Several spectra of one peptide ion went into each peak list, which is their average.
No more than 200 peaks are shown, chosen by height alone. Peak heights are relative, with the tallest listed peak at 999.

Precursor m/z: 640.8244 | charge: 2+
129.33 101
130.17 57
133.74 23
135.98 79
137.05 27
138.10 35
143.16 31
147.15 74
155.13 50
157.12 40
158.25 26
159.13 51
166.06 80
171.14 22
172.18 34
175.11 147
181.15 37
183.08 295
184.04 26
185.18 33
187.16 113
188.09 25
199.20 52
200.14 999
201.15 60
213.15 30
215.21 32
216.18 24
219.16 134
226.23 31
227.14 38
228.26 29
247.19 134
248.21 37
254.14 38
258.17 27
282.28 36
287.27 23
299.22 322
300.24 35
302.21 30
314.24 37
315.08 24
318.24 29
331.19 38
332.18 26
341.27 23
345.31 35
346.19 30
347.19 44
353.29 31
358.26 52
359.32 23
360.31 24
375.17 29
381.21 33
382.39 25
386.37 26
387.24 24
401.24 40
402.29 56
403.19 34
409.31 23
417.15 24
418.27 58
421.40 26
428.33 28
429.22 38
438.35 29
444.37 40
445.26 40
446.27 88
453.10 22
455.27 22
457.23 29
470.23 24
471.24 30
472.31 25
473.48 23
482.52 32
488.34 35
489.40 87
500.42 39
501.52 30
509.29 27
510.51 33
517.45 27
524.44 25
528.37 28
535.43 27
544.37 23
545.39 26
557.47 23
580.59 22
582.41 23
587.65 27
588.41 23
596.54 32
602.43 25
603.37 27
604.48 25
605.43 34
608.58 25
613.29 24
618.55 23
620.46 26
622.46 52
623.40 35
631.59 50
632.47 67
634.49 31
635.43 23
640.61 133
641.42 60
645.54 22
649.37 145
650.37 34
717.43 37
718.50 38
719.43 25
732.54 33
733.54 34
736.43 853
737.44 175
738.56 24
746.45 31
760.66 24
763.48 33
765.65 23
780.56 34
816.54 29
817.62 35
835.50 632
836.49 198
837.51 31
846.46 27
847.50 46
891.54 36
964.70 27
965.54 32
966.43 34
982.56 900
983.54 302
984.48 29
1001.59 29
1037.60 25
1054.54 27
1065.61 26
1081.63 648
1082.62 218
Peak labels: 175.11 = y1 +R, 331.19 = y3 +GV, 402.29 = y4 +A, 489.40 = y5 +S, 649.37 = y6 +C[Carbamidomethyl], 736.43 = y7 +S, 835.50 = y8 +V, 982.56 = y9 +F, 1081.63 = y10 +V, 200.14 = b2 +AQ, 299.22 = b3 +V, 446.27 = b4 +F, 545.39 = b5 +V, 183.08 = b2-NH3, 282.28 = b3-NH3, 428.33 = b4-H2O, 528.37 = b5-NH3, 172.18 = a2, 650.37 = y6 iso1, 737.44 = y7 iso1, 836.49 = y8 iso1, 983.54 = y9 iso1, 1082.62 = y10 iso1
Proposed sequence: AQVFVSC[Carbamidomethyl]SAGVR
Est. probability: 99%
Alternatives: none found
Modified residues: carbamidomethylation on C7; Theoretical neutral mass: 1279.6343 Da; Intensity explained: 58%; Cleavages seen: 9 of 11; Order not fixed by the main ion series: A1-Q2, G10-V11

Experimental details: Sample organism: Zea mays. Which fragmentation method? HCD. Expect fragment mass errors of up to 0.5 m/z.